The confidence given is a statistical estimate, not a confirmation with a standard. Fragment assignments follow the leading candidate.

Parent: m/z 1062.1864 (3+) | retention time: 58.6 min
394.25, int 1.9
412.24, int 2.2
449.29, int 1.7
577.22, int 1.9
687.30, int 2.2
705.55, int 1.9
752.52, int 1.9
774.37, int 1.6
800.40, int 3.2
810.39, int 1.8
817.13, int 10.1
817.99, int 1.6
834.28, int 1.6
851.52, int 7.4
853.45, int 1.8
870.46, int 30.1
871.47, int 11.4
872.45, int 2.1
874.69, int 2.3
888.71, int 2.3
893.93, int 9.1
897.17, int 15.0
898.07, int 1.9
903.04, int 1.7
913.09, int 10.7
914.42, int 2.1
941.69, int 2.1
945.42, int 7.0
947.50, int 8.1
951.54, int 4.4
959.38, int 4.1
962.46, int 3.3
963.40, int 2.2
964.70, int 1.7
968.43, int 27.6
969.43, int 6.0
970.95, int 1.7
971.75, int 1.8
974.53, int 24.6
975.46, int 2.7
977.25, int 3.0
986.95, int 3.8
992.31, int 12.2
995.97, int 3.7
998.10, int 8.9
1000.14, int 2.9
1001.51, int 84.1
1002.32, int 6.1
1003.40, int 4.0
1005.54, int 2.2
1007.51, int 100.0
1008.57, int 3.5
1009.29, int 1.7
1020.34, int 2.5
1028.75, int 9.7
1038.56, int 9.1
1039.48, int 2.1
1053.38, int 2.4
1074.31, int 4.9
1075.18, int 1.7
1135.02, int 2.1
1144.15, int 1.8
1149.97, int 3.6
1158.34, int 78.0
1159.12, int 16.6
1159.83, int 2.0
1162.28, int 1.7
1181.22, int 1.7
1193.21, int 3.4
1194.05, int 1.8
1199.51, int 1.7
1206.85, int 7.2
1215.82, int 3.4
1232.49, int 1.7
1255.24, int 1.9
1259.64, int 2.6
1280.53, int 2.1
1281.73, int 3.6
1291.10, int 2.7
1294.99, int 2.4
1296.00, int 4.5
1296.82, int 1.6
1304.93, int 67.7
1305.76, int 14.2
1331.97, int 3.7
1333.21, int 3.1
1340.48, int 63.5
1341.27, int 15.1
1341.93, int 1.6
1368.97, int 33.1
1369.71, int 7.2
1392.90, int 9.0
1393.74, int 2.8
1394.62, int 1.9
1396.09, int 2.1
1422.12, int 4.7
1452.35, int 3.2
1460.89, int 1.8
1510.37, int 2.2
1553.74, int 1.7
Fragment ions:
- 870.46: y9
- 941.69: y10
- 1038.56: y11
- 1392.90: y14
- 1193.21: y21^2
- 800.40: b7
- 817.13: b13^2
- 897.17: b14^2
- 1158.34: b19^2
- 1206.85: b20^2
- 1304.93: b22^2
- 1340.48: b23^2
- 893.93: b23^3
- 1368.97: b24^2
- 913.09: b24^3
- 974.53: b26^3
- 1510.37: b27^2
- 1007.51: b27^3
- 871.47: y9 isotope
- 1039.48: y11 isotope
- 1393.74: y14 isotope
Peptide candidates: {"KVDKTVERKC(cam)C(cam)VEC(cam)PPC(cam)PAPPVAGPSVF": "near certain"}
Modifications: carbamidomethylation on C10, carbamidomethylation on C11, carbamidomethylation on C14 and carbamidomethylation on C17
Molecular formula: C137H222N38O41S4
Calculated mass: 3183.5338 Da
Mass error: +1.1 ppm
Matched intensity: 56%
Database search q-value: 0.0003
Organism: Homo sapiens
Precursor neutral mass: 3183.537 Da
Specificity: one end was not made by the enzyme
Order not fixed by the main ion series: K1-E7, R8-E13, P15-C17, P21-V22, P25-S26

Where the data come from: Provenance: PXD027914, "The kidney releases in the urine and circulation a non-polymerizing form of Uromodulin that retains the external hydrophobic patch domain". Derived from Homo sapiens. The study asks whether a non-polymerizing form of uromodulin that keeps the external hydrophobic patch (THP+EHP) exists in urine and serum. Uromodulin was immunoprecipitated from human urine (after removing polymerizing THP) or from serum and digested with trypsin or chymotrypsin to map its C terminus by LC-MS/MS with different fragmentation modes. The sample: method: Orbitrap Fusion Lumos, chymotrypsin digest, CID. The protease used was chymotrypsin. Fragmentation | CID. Fragment m/z values are accurate only to about 0.5.